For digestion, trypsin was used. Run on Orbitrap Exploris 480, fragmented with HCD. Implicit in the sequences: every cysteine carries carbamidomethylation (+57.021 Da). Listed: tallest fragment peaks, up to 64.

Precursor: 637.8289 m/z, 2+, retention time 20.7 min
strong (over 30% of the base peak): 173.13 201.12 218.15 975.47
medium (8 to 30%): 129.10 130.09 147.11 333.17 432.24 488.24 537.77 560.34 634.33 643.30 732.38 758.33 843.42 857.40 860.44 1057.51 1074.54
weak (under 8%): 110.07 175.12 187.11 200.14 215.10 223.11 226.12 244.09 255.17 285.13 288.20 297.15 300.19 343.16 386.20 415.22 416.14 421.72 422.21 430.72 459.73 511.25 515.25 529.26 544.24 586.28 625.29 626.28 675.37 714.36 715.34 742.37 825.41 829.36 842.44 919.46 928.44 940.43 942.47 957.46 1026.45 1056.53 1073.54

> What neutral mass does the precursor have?
Neutral mass: 1273.643 Da; formula: (m/z − 1.00728) × 2.

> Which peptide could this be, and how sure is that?
- SLVDQGDKVDAK: 0.99

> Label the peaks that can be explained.
y1-H2O at 129.10 | y1-NH3 at 130.09 | y1 at 147.11 | a2 at 173.13 | int VD-CO at 187.11 | y2-H2O at 200.14 | b2 at 201.12 | int VD at 215.10 | y2 at 218.15 | int DQ at 244.09 | b3 at 300.19 | y3 at 333.17 | int VDQ at 343.16 | b4 at 415.22 | int DQGD at 416.14 | y8-H2O²⁺ at 421.72 | b8²⁺ at 422.21 | y8²⁺ at 430.72 | y4 at 432.24 | y9²⁺ at 488.24 | b10²⁺ at 529.26 | y10²⁺ at 537.77 | y5 at 560.34 | y6 at 675.37 | y7 at 732.38 | b8-H2O at 825.41 | y8-H2O at 842.44 | b8 at 843.42 | y8 at 860.44 | y9-H2O at 957.46 | y9 at 975.47 | y10-H2O at 1056.53 | b10 at 1057.51 | y10 at 1074.54